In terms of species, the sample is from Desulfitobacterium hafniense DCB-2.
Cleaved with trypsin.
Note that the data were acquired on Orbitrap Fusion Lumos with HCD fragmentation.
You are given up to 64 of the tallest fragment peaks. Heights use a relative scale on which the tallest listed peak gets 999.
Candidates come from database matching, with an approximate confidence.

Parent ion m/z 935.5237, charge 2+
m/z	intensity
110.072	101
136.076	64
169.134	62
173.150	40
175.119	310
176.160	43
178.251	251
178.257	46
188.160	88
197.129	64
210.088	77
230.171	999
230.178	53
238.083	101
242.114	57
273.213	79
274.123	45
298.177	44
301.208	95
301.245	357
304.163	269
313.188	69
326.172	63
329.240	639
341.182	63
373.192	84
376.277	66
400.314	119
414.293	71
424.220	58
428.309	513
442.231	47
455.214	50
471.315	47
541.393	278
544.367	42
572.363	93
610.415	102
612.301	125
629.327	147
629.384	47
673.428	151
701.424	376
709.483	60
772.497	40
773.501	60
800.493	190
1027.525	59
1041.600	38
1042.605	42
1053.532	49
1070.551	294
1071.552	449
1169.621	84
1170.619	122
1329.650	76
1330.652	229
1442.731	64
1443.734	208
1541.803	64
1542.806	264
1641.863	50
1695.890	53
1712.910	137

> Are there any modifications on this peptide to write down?
Yes, the peptide has a TMT 6/10/11-plex tag on the N-terminus and carbamidomethylation on C4.

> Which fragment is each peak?
175.119 y1; 304.163 y2; 629.327 y5; 1070.551 y10; 1169.621 y11; 1329.650 y12; 1442.731 y13; 1541.803 y14; 329.240 b1; 428.309 b2; 541.393 b3; 701.424 b4; 800.493 b5; 1041.600 b8; 612.301 y5-NH3; 1053.532 y10-NH3; 301.245 a1; 400.314 a2; 673.428 a4; 772.497 a5; 169.134 internal VP-CO; 197.129 internal VP; 242.114 internal PSG; 274.123 internal IC[+57.0215]; 298.177 internal VTP; 326.172 internal PVE; 341.182 internal VPSG; 373.192 internal VIC[+57.0215]; 442.231 internal PSGVT; 455.214 internal PVEE; 230.171 cleaved tag; 1042.605 b8 isotope; 1170.619 y11 isotope

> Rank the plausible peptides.
* [+229.1629]-VVIC[+57.0215]VPSGVTPVEER: firm

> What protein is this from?
Cell shape-determining protein MreB (mreB, B8FVF4), residues 100 to 114.